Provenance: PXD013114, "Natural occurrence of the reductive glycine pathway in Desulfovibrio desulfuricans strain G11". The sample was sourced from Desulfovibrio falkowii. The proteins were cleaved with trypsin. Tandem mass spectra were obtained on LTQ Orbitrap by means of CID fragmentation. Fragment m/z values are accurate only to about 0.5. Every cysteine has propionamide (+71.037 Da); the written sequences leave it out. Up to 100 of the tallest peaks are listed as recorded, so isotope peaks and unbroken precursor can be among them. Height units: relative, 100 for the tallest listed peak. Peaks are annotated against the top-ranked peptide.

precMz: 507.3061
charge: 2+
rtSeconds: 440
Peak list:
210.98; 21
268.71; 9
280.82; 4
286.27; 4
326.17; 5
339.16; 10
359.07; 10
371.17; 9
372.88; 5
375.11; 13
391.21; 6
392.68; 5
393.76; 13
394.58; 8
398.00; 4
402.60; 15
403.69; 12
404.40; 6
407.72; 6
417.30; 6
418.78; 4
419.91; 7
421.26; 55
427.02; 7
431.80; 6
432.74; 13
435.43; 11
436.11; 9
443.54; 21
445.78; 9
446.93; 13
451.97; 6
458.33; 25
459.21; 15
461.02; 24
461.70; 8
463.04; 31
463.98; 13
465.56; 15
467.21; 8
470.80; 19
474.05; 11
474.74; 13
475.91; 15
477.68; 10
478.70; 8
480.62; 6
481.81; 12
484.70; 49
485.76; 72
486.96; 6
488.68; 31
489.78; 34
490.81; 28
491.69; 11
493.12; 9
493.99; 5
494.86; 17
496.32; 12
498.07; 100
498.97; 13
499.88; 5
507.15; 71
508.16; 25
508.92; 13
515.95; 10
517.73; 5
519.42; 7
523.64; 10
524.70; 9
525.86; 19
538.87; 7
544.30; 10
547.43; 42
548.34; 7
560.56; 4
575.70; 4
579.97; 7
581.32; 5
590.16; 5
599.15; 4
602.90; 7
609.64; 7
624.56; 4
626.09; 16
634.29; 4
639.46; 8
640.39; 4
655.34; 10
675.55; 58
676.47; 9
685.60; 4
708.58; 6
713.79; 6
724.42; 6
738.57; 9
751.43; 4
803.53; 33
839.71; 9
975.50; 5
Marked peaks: 375.11 y3, 547.43 y5, 675.55 y6, 803.53 y7, 339.16 b3, 639.46 b6, 839.71 b8, 498.07 precursor-H2O++, 548.34 y5 13C, 640.39 b6 13C, 676.47 y6 13C
Rank 1: PIKKGDTVR [0.99]
Modifications: none; Chemical formula: C44H80N14O13; Calculated monoisotopic mass: 1012.6029 Da; Error: -5.2 ppm; Bond coverage: 5 of 8; Observed mass: 1012.598 Da; Stretches of unproven order: P1-I2, G5-D6, T7-V8